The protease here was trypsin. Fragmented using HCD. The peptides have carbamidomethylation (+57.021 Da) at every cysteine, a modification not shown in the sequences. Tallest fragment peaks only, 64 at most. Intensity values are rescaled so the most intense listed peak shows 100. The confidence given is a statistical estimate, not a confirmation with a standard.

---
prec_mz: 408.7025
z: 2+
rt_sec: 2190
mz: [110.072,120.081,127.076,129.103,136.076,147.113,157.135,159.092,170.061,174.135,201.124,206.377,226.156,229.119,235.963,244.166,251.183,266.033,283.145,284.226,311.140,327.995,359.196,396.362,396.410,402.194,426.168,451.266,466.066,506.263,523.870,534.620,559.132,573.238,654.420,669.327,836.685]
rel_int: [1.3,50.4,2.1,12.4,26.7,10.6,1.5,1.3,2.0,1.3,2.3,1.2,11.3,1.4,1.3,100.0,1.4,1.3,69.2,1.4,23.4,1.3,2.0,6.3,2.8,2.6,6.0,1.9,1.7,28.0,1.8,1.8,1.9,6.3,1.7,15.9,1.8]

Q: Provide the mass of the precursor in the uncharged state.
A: In daltons, 815.390, from (m/z − 1.00728) × 2.

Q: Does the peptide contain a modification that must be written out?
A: Modifications to report: none.

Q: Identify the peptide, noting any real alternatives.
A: FYFDPK (99%)

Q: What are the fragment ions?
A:
y1	147.113
y2	244.166
y3	359.196
y4	506.263
y5	669.327
b2	311.140
b4	573.238
y1-18	129.103
y2-18	226.156
a2	283.145
YFD internal	426.168
Imm-F	120.081
Imm-Y	136.076

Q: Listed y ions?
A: y1, y2, y3, y4 and y5.

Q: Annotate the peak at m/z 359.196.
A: For m/z 359.196, the assignment is y3: the last 3 residues (DPK), charge 1+.

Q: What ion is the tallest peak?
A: The peak at m/z 244.166 is y2: the last 2 residues (PK), charge 1+.

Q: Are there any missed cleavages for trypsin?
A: Zero.